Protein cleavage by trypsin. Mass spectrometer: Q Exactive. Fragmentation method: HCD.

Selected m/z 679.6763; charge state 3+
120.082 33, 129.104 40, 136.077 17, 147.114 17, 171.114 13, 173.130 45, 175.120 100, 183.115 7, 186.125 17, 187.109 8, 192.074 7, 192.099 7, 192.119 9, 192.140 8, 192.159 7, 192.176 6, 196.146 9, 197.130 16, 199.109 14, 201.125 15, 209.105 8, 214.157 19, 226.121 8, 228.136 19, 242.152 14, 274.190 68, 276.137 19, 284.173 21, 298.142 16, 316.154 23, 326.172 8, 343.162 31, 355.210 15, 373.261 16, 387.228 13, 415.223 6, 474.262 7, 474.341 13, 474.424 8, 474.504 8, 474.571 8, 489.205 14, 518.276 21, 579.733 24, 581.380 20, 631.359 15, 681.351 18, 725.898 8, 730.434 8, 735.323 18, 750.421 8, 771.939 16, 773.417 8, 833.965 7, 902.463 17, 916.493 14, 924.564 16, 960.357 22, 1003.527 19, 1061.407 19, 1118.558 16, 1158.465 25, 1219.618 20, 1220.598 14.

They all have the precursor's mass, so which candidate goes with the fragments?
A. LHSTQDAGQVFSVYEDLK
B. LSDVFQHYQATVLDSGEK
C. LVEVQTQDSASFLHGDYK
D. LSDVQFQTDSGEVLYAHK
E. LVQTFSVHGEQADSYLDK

Which one? D, LSDVQFQTDSGEVLYAHK. For the b and y ions, the match counts are 1 for A, 4 for B, 1 for C, 13 for D and 1 for E.

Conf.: 99%
Ion assignments: 147.114 -> y1, 284.173 -> y2, 355.210 -> y3, 518.276 -> y4, 631.359 -> y5, 730.434 -> y6, 916.493 -> y8, 1003.527 -> y9, 1118.558 -> y10, 1219.618 -> y11, 201.125 -> b2, 316.154 -> b3, 415.223 -> b4, 129.104 -> y1-H2O, 183.115 -> b2-H2O, 298.142 -> b3-H2O, 173.130 -> a2, 387.228 -> a4, 343.162 -> internal DVQ, 120.082 -> immonium F, 136.077 -> immonium Y